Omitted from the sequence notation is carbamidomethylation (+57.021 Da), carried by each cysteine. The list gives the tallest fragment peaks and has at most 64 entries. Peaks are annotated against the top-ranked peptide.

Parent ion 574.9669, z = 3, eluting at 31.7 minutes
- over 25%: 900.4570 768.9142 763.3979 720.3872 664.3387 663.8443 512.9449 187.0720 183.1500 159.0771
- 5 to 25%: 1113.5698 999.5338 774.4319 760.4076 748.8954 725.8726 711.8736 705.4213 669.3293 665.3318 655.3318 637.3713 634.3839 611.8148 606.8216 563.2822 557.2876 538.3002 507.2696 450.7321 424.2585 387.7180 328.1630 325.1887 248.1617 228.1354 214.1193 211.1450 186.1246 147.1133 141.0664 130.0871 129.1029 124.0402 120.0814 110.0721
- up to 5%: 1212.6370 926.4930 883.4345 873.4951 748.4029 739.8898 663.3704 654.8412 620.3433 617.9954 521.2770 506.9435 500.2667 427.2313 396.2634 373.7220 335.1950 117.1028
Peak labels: 110.0721 H immonium; 129.1029 y1-H2O; 130.0871 y1-NH3; 147.1133 y1; 159.0771 a2; 183.1500 internal-PL-CO; 186.1246 internal-NV-CO; 187.0720 b2; 211.1450 internal-PL; 214.1193 internal-NV; 228.1354 internal-LN; 248.1617 y2; 325.1887 internal-PLN; 328.1630 internal-NVN; 335.1950 y3; 424.2585 internal-PLNV; 427.2313 internal-NVNV; 450.7321 y8 2+; 500.2667 y9 2+; 512.9449 y14 3+; 521.2770 b10-H2O 2+; 538.3002 internal-PLNVN; 557.2876 y10 2+; 563.2822 y5; 606.8216 y11 2+; 637.3713 internal-PLNVNV; 654.8412 y12-H2O 2+; 655.3318 y12-NH3 2+; 663.8443 y12 2+; 711.8736 y13-NH3 2+; 720.3872 y13 2+; 760.4076 y14-NH3 2+; 763.3979 y7; 768.9142 y14 2+; 883.4345 y8-NH3; 900.4570 y8; 999.5338 y9; 1113.5698 y10; 1212.6370 y11
Candidates, best first:
- GEPLNVNVHVTNNSTK, secure, 99%
Formula: C72H119N23O26; Monoisotopic mass: 1721.8697 Da; Bonds covered: 12 of 15; Species: Homo sapiens; Observed mass: 1721.879 Da

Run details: The sample originates from Homo sapiens. Precursors were fragmented using HCD.